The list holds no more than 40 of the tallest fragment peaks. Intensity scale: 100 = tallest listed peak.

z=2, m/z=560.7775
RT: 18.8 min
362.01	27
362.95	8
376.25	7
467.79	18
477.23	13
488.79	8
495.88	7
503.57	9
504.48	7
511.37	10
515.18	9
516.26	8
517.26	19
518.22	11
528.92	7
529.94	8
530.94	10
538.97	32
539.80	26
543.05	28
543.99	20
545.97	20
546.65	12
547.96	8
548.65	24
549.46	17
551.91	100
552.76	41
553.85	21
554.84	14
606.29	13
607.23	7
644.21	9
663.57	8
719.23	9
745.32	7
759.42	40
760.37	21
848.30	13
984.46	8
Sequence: (carb)-TQELETTQK
Certainty: probable
Chemical formula: C45H77N13O20 | Monoisotopic mass: 1119.5408 Da | Share of listed intensity explained: 27% | Cleavages seen: 6 of 8 | Protein's organism: Homo sapiens | Neutral mass: 1119.540 Da
Peak annotations:
362.01	27 (n/a)
362.95	8 (n/a)
376.25	7 (y3)
467.79	18 (n/a)
477.23	13 (y4)
488.79	8 (y8(2+))
495.88	7 (n/a)
503.57	9 (n/a)
504.48	7 (n/a)
511.37	10 (n/a)
515.18	9 (b4)
516.26	8 (n/a)
517.26	19 (n/a)
518.22	11 (n/a)
528.92	7 (n/a)
529.94	8 (n/a)
530.94	10 (n/a)
538.97	32 (n/a)
539.80	26 (n/a)
543.05	28 (n/a)
543.99	20 (n/a)
545.97	20 (n/a)
546.65	12 (n/a)
547.96	8 (n/a)
548.65	24 (n/a)
549.46	17 (n/a)
551.91	100 (p-H2O(2+))
552.76	41 (n/a)
553.85	21 (n/a)
554.84	14 (n/a)
606.29	13 (y5)
607.23	7 (n/a)
644.21	9 (b5)
663.57	8 (n/a)
719.23	9 (y6)
745.32	7 (b6)
759.42	40 (n/a)
760.37	21 (n/a)
848.30	13 (y7)
984.46	8 (n/a)

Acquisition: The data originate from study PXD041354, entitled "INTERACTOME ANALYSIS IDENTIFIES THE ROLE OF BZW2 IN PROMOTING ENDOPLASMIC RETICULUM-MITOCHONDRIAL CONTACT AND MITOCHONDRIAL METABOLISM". This one is from Homo sapiens. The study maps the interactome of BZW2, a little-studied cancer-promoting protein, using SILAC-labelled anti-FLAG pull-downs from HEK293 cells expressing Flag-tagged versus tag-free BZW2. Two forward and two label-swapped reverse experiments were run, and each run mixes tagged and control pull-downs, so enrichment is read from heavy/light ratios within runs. Experimental condition: strain: HEK293; material: cells; genotype: stable BZW2 expression; extract: anti-FLAG immunoprecipitation. Protease for the digest: trypsin. Precursors were fragmented using CID; instrument: Orbitrap Fusion. Fragment m/z values are accurate only to about 0.5.